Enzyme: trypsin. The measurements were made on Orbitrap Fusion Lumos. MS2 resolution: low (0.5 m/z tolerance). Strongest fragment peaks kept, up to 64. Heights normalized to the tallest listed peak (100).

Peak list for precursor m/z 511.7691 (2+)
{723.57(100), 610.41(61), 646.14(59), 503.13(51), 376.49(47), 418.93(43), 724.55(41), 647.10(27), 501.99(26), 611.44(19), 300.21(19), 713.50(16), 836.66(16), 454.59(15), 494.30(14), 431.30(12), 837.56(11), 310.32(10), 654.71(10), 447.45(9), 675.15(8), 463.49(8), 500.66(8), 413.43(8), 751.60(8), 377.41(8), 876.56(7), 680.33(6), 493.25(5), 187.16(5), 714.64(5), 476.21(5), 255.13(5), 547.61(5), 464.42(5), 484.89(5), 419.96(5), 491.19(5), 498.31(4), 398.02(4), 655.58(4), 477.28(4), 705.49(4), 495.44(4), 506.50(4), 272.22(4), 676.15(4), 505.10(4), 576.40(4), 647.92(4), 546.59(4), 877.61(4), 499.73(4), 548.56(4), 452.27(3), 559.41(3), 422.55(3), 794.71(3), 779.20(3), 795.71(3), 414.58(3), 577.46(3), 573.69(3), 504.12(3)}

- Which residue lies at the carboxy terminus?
  The residue is lysine (K).

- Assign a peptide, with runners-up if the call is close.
  DAILYHYK
Estimated probability: 0.99
Other candidates: none

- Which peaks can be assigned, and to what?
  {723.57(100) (y5), 610.41(61) (y4), 646.14(59) (none), 503.13(51) (parent-H2O^2), 376.49(47) (none), 418.93(43) (y6^2), 724.55(41) (y5 M+1), 647.10(27) (none), 501.99(26) (none), 611.44(19) (y4 M+1), 300.21(19) (b3), 713.50(16) (b6), 836.66(16) (y6), 454.59(15) (y7^2), 494.30(14) (none), 431.30(12) (none), 837.56(11) (y6 M+1), 310.32(10) (y2), 654.71(10) (none), 447.45(9) (y3), 675.15(8) (none), 463.49(8) (none), 500.66(8) (none), 413.43(8) (b4), 751.60(8) (none), 377.41(8) (none), 876.56(7) (b7), 680.33(6) (none), 493.25(5) (none), 187.16(5) (b2), 714.64(5) (b6 M+1), 476.21(5) (none), 255.13(5) (none), 547.61(5) (none), 464.42(5) (none), 484.89(5) (none), 419.96(5) (none), 491.19(5) (none), 498.31(4) (none), 398.02(4) (none), 655.58(4) (none), 477.28(4) (none), 705.49(4) (y5-H2O), 495.44(4) (none), 506.50(4) (none), 272.22(4) (a3), 676.15(4) (none), 505.10(4) (none), 576.40(4) (b5), 647.92(4) (none), 546.59(4) (none), 877.61(4) (b7 M+1), 499.73(4) (none), 548.56(4) (none), 452.27(3) (none), 559.41(3) (none), 422.55(3) (none), 794.71(3) (none), 779.20(3) (none), 795.71(3) (none), 414.58(3) (b4 M+1), 577.46(3) (none), 573.69(3) (none), 504.12(3) (none)}

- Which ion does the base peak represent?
  Peak m/z 723.57 -> y5: the last 5 residues (LYHYK), charge 1+.

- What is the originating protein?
  Inhibitor I9 domain-containing protein (SELMODRAFT_229512, D8T2H6), residues 49 to 56.

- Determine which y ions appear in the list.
  y2, y3, y4, y5, y6 and y7.